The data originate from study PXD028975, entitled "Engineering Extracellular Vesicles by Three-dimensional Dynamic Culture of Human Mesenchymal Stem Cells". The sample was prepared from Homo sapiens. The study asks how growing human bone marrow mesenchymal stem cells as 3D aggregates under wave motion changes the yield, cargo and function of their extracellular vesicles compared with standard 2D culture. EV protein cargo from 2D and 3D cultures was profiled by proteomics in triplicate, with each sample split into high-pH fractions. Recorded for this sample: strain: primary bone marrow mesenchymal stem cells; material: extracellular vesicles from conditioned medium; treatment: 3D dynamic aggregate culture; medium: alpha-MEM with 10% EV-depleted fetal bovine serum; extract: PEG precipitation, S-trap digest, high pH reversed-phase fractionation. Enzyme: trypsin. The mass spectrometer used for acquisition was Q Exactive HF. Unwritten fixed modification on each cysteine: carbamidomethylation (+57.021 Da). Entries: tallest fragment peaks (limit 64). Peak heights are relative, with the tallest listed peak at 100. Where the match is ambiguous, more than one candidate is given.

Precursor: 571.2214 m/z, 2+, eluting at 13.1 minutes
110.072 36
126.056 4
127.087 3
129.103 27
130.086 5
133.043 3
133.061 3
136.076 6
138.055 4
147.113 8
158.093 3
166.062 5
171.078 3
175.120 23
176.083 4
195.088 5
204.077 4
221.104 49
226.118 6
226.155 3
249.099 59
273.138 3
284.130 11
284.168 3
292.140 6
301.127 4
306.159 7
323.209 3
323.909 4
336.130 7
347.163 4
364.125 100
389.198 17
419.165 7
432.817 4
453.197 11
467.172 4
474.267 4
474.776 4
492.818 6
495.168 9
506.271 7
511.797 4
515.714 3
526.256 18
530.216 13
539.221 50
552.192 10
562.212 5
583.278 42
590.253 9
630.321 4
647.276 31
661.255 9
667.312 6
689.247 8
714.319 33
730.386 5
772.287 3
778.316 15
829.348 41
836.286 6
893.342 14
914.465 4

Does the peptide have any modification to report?
Yes; cyclisation to pyroglutamate on the N-terminus and oxidation on M7.

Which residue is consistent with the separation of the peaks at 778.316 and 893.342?
The distance between the peaks is 115.026, which fits the residue mass of aspartate (D), 115.027.

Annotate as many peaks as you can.
| m/z | ion |
|---|---|
| 175.120 | y1 |
| 306.159 | y2 |
| 453.197 | y3 |
| 590.253 | y4 |
| 647.276 | y5 |
| 778.316 | y6 |
| 893.342 | y7 |
| 515.714 | y8²⁺ |
| 249.099 | b2 |
| 364.125 | b3 |
| 495.168 | b4 |
| 552.192 | b5 |
| 689.247 | b6 |
| 836.286 | b7 |
| 158.093 | y1-NH3 |
| 389.198 | y3-CH4SO |
| 526.256 | y4-CH4SO |
| 583.278 | y5-CH4SO |
| 714.319 | y6-CH4SO |
| 829.348 | y7-CH4SO |
| 772.287 | b7-CH4SO |
| 221.104 | a2 |
| 336.130 | a3 |
| 467.172 | a4 |
| 661.255 | a6 |
| 539.221 | precursor-CH4SO²⁺ |
| 562.212 | precursor-H2O²⁺ |
| 195.088 | internal GH |
| 110.072 | H immonium |

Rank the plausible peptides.
(-17.03)-QHDMGHM(+15.99)MR
Match probability: 98%
Other possibilities: none